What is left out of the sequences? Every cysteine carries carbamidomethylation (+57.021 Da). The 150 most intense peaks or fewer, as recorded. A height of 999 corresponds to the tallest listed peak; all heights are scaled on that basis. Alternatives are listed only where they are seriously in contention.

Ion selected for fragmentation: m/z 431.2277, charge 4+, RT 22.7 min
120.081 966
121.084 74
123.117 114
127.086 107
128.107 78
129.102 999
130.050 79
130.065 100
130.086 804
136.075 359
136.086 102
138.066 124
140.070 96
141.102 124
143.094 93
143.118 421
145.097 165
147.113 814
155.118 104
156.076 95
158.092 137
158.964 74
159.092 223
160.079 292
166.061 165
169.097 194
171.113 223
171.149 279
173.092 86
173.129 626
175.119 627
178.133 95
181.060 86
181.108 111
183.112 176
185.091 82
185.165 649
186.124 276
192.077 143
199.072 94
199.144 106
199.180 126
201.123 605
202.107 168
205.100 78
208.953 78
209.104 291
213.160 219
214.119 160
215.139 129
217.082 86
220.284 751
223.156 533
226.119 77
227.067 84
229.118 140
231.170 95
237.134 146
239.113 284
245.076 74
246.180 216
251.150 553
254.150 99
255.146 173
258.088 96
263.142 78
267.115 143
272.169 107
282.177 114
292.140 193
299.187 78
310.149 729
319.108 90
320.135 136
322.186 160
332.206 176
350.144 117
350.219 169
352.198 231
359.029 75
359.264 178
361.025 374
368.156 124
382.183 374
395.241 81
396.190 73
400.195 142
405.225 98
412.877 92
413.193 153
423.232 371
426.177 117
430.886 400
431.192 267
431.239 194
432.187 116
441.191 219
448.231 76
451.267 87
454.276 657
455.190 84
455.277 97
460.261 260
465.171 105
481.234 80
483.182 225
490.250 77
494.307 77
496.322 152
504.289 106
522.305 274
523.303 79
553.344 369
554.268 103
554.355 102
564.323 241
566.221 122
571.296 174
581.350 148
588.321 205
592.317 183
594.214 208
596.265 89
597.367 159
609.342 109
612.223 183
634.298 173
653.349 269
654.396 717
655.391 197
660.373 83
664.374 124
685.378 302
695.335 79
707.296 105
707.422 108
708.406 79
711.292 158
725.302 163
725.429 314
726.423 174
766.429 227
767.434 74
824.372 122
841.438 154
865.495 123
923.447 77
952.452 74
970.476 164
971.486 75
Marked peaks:
147.113	y1 +K
246.180	y2 +V
359.264	y3 +I
496.322	y4 +H
597.367	y5 +T
299.187	y5 2+
726.423	y6 +E
841.438	y7 +D
970.476	y8 +E
441.191	b4
554.268	b5 +I
653.349	b6 +V
129.102	y1-H2O
130.086	y1-NH3
708.406	y6-H2O
952.452	y8-H2O
205.100	a2
413.193	a4
971.486	y8 iso1
What it could be:
  MTAHIVVEDETHIVK [0.90]
Modifications: none; Formula: C75H124N20O24S; Calculated mass: 1720.8818 Da; Bonds covered: 11 of 14; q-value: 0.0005; Organism: Plasmodium falciparum; Order not shown by the fragments: M1-H4

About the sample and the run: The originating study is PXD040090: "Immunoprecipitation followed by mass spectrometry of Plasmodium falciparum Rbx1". Species sampled: Plasmodium falciparum 3D7. The sample: genotype: episomal PfRbx1-myc expression; treatment: Myc-Trap immunoprecipitation; extract: anti-Myc immunoprecipitate eluate. Digested with trypsin. Instrument: Q Exactive HF, HCD.